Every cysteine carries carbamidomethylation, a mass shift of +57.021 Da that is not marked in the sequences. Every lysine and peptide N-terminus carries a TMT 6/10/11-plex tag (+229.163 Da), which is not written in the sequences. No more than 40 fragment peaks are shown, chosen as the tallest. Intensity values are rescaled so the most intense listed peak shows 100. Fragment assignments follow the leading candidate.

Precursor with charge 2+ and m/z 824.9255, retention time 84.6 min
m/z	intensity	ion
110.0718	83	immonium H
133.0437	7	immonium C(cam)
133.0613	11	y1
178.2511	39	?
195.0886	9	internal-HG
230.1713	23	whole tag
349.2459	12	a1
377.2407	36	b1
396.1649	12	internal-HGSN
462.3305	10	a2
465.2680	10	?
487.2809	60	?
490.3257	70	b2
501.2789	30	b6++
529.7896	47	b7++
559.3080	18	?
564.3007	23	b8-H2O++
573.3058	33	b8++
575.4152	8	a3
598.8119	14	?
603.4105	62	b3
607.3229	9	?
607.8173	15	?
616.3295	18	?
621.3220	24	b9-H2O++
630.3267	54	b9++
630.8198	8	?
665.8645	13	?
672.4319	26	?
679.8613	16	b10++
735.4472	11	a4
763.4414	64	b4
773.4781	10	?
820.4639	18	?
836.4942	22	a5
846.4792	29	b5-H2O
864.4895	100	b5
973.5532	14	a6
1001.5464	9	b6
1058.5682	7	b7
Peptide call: FLICTHGSNVTGN, probability 0.99
Molecular formula: C68[13C]4H114N19[15N]O22S; Monoisotopic mass: 1647.8242 Da; Backbone bonds with an ion: 11 of 12; Protein match: cysteine desulfurase (Dhaf_3910, B8FSD7); Protein's organism: Desulfitobacterium hafniense; Precursor neutral mass: 1647.836 Da

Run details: The sample is from Desulfitobacterium hafniense DCB-2. The sample: strain: DCB-2; material: cells; extract: OFF-Gel peptide fraction; fraction: 09. Protein digestion was performed with trypsin. Tandem mass spectra were obtained on Orbitrap Fusion Lumos by means of HCD fragmentation.